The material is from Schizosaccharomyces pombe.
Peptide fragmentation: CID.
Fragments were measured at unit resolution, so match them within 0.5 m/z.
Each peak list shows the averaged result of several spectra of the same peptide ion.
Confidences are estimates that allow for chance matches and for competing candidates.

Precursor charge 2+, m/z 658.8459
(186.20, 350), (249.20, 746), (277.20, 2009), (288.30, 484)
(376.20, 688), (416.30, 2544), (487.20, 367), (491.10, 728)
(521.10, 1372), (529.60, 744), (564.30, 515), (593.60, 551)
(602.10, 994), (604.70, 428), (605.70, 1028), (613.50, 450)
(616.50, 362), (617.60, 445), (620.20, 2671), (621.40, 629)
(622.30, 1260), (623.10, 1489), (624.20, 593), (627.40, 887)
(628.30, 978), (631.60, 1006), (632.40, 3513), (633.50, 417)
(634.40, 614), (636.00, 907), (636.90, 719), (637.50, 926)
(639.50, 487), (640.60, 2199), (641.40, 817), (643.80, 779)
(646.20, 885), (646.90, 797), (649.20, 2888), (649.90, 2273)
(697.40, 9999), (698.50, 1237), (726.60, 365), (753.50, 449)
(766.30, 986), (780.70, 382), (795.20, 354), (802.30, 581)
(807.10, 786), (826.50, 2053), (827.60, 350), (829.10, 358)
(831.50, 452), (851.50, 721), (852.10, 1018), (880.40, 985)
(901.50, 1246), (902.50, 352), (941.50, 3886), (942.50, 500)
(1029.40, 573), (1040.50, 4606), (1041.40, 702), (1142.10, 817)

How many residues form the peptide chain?
It has 11 residues.

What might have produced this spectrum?
1. FEVDEPAIQIR (prob. 0.99)

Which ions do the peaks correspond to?
y2	288.30
y3	416.30
y6	697.40
y7	826.50
y8	941.50
y9	1040.50
y9 2+	521.10
b2	277.20
b3	376.20
b4	491.10
b5	620.20
b8	901.50
b9	1029.40
a2	249.20
precursor-H2O 2+	649.90
y6 iso1	698.50
y7 iso1	827.60
b8 iso1	902.50
y8 iso1	942.50
y9 iso1	1041.40

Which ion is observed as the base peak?
You are looking at y6 at m/z 697.40, which corresponds to the last 6 residues (PAIQIR), charge 1+.

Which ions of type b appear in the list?
b2, b3, b4, b5, b8 and b9.

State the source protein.
mRNA cleavage and polyadenylation factor clp1 (clp1, Q10299), residues 14 to 24.